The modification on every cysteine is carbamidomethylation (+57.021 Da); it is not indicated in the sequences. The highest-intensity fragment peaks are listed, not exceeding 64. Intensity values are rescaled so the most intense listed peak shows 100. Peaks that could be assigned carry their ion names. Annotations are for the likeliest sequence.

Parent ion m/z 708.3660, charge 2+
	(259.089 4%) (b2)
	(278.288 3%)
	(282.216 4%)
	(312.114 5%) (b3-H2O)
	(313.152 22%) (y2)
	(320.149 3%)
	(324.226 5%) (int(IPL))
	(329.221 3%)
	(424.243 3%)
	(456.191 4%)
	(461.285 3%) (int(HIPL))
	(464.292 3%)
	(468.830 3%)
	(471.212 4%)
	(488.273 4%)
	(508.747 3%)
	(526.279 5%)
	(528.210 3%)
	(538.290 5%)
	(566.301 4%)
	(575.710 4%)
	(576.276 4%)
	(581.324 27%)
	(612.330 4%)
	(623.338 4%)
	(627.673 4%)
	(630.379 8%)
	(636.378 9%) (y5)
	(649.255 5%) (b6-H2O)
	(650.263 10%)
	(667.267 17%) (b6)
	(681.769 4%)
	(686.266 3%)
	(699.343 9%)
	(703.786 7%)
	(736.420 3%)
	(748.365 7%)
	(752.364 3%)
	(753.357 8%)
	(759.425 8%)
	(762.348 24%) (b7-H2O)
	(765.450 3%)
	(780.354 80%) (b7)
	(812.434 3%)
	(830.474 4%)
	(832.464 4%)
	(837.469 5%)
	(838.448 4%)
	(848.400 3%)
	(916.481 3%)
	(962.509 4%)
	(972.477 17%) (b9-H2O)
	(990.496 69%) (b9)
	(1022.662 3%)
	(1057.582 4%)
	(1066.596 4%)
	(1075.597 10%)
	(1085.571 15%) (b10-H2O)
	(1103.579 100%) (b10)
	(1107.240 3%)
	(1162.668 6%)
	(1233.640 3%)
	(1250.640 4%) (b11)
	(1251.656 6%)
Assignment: EEAAEHIPLLFF (very high)
Mods: none
Species: Homo sapiens
Measured neutral mass: 1414.717 Da
Termini: one end was not made by the enzyme
Residues whose order the peaks leave open: A3-H6, P8-L9

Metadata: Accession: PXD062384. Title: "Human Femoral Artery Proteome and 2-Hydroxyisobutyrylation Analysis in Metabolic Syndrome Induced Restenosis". Species: Homo sapiens. The protease here was trypsin. The instrument was timsTOF Pro. Where isotope peaks gave a fragment's charge, it was converted to its singly charged m/z.